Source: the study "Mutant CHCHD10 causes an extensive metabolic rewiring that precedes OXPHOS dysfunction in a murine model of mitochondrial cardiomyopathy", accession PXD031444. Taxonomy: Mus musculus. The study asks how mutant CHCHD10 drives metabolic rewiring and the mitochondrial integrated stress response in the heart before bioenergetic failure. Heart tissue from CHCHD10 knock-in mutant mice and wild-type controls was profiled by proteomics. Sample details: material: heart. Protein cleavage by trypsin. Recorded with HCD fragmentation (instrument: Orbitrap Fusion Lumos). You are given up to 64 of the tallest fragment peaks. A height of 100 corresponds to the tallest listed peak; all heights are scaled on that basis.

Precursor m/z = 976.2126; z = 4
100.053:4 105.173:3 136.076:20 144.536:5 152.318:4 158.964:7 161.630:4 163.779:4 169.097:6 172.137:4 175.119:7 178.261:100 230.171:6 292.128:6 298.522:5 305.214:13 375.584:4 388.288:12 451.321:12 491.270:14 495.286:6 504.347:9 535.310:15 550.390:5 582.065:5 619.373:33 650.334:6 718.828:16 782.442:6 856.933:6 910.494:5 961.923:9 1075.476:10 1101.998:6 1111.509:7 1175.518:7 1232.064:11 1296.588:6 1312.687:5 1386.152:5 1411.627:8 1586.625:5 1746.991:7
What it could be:
  K(tmtpro)ADYQAVDDEIEANIEEIDANEEDIDDGFRR [almost certain, 98%]
PTMs: a TMTpro tag on K1
Theoretical neutral mass: 3900.8098 Da
Mass error: +2.9 ppm
Explained intensity: 47%
Bond coverage: 15 of 30
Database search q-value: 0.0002
Neutral mass: 3900.821 Da
Interpreted peaks:
100.053 4 unassigned
105.173 3 unassigned
136.076 20 immonium Y
144.536 5 unassigned
152.318 4 unassigned
158.964 7 unassigned
161.630 4 unassigned
163.779 4 unassigned
169.097 6 unassigned
172.137 4 unassigned
175.119 7 y1
178.261 100 unassigned
230.171 6 unassigned
292.128 6 internal YQ
298.522 5 unassigned
305.214 13 cleaved tag
375.584 4 unassigned
388.288 12 unassigned
451.321 12 unassigned
491.270 14 b6²⁺
495.286 6 unassigned
504.347 9 b2
535.310 15 y4
550.390 5 unassigned
582.065 5 unassigned
619.373 33 b3
650.334 6 y5
718.828 16 y12²⁺
782.442 6 b4
856.933 6 unassigned
910.494 5 b5
961.923 9 y16²⁺
1075.476 10 y18²⁺
1101.998 6 y19-H2O²⁺
1111.509 7 unassigned
1175.518 7 y20²⁺
1232.064 11 y21²⁺
1296.588 6 y22²⁺
1312.687 5 unassigned
1386.152 5 unassigned
1411.627 8 y24²⁺
1586.625 5 unassigned
1746.991 7 unassigned